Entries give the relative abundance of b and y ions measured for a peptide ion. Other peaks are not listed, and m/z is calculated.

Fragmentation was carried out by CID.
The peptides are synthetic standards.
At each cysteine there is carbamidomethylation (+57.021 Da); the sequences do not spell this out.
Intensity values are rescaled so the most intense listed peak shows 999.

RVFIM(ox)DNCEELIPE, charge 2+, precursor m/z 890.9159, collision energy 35
358.197 22 y3
516.329 11 b4
655.779 88 b10²⁺
663.365 22 b5
712.321 746 b11²⁺
768.863 999 b12²⁺
778.392 11 b6
817.389 44 b13²⁺
1310.550 22 b10
1423.634 55 b11
1536.719 966 b12

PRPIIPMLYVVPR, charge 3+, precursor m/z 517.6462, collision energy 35
235.658 50 y4²⁺
272.172 120 y2
289.195 30 b5²⁺
317.190 270 y5²⁺
337.721 130 b6²⁺
371.240 450 y3
373.732 180 y6²⁺
403.241 270 b7²⁺
459.783 999 b8²⁺
464.298 30 b4
470.309 599 y4
487.778 719 y8²⁺
541.315 619 b9²⁺
577.382 360 b5
590.849 430 b10²⁺
633.372 779 y5
640.383 220 b11²⁺
649.389 20 y11²⁺
746.456 140 y6
805.475 220 b7
877.496 30 y7
918.559 180 b8
974.549 30 y8
1081.623 20 b9

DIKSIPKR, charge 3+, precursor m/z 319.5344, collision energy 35
175.119 151 y1
200.637 726 y3²⁺
229.118 91 b2
257.179 303 y4²⁺
300.695 272 y5²⁺
303.214 121 y2
364.742 999 y6²⁺
400.267 333 y3
421.285 91 y7²⁺
444.245 61 b4
600.383 61 y5

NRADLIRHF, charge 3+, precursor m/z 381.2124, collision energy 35
166.086 250 y1
271.151 50 b2
286.669 60 y4²⁺
303.145 40 y2
342.188 20 b3
343.211 999 y5²⁺
400.724 10 y6²⁺
420.246 200 b7²⁺
436.243 30 y7²⁺
457.215 639 b4
459.246 280 y3
488.775 729 b8²⁺
514.293 20 y8²⁺
570.299 160 b5
572.330 120 y4
683.383 10 b6
685.414 10 y5
839.485 20 b7

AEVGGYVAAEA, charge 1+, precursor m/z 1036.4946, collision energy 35
460.240 20 y5
577.262 40 b6
676.330 100 b7
737.346 30 y8
747.367 190 b8
818.404 300 b9
836.415 30 y9
947.447 999 b10
965.457 40 y10

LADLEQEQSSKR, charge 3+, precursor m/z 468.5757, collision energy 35
185.128 110 b2
300.155 40 b3
413.239 20 b4
431.723 50 y7²⁺
496.244 80 y8²⁺
542.282 10 b5
552.786 130 y9²⁺
610.299 999 y10²⁺
645.818 539 y11²⁺

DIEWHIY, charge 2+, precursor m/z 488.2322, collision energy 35
182.081 120 y1
229.118 340 b2
295.165 20 y2
341.153 10 b5²⁺
358.161 120 b3
374.177 40 y5²⁺
397.695 30 b6²⁺
430.719 120 y6²⁺
432.224 100 y3
544.240 20 b4
618.303 330 y4
681.299 30 b5
747.346 999 y5
794.383 100 b6
860.430 20 y6

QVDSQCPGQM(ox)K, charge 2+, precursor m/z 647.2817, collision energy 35
228.134 30 b2
294.148 80 y2
368.659 20 y6²⁺
422.207 50 y3
430.193 10 b4
432.689 20 y7²⁺
476.205 80 y8²⁺
479.228 70 y4
533.718 140 y9²⁺
558.252 120 b5
576.281 999 y5
583.252 100 y10²⁺
718.282 150 b6
736.312 460 y6
864.370 70 y7
951.402 80 y8
1000.415 30 b9
1066.429 200 y9
1147.451 50 b10
1165.498 10 y10